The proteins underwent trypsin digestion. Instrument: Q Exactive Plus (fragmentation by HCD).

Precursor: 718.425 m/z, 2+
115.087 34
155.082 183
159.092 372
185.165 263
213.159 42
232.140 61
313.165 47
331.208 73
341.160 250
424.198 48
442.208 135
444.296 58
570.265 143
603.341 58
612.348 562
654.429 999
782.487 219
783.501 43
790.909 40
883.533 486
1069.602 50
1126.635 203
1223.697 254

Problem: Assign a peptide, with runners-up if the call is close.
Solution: LVPGWTQPIIVGR, 0.99

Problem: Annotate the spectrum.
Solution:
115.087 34 unassigned
155.082 183 int PG
159.092 372 imm(W)
185.165 263 a2
213.159 42 b2
232.140 61 y2
313.165 47 unassigned
331.208 73 y3
341.160 250 int PGW
424.198 48 unassigned
442.208 135 int PGWT
444.296 58 y4
570.265 143 int PGWTQ
603.341 58 y11-18^2
612.348 562 y11^2
654.429 999 y6
782.487 219 y7
783.501 43 unassigned
790.909 40 unassigned
883.533 486 y8
1069.602 50 unassigned
1126.635 203 y10
1223.697 254 y11

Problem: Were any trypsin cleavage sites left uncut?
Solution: Count: 0.

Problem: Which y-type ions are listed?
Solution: y2, y3, y4, y6, y7, y8, y10 and y11.

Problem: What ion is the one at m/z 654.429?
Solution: m/z 654.429 is due to y6, that is, the last 6 residues (PIIVGR), charge 1+.

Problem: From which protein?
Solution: Isocitrate dehydrogenase [NADP] (CCNA_02607, A0A0H3C9I5), residues 120 to 132.